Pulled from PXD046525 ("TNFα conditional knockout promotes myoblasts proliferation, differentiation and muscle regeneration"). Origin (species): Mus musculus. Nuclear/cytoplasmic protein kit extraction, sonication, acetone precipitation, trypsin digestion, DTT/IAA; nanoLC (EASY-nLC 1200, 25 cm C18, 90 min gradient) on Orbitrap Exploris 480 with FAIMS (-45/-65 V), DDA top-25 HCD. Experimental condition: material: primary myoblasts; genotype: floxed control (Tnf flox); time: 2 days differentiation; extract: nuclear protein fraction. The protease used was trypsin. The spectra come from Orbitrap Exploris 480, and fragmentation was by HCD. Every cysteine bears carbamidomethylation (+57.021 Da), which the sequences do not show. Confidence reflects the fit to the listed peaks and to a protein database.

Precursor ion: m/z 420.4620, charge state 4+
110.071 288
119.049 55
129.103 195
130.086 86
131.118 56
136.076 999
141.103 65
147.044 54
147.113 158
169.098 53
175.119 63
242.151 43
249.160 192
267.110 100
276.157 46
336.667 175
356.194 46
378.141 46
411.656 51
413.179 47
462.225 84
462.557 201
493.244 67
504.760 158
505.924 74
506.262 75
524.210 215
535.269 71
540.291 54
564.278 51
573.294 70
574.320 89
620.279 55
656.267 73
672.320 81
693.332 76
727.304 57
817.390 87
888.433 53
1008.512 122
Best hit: YLQEHPEAHGQIEK
Certainty: 0.99
Other possibilities: none found
Modified residues: none; Formula: C74H111N21O24; Monoisotopic mass: 1677.8111 Da; Matched intensity: 63%; Backbone bonds with an ion: 7 of 13; Protein's organism: Mus musculus; Measured neutral mass: 1677.819 Da
Ion assignments:
110.071 → H immonium
129.103 → y1-H2O
130.086 → y1-NH3
136.076 → Y immonium
147.113 → y1
242.151 → internal-LQ
249.160 → a2
267.110 → internal-EH
276.157 → y2
356.194 → y6²⁺
504.760 → y9²⁺
505.924 → y13³⁺
506.262 → y13³⁺ iso1
564.278 → y10-H2O²⁺
573.294 → y10²⁺
574.320 → y5
620.279 → internal-PEAHGQ
693.332 → b12-H2O²⁺
1008.512 → y9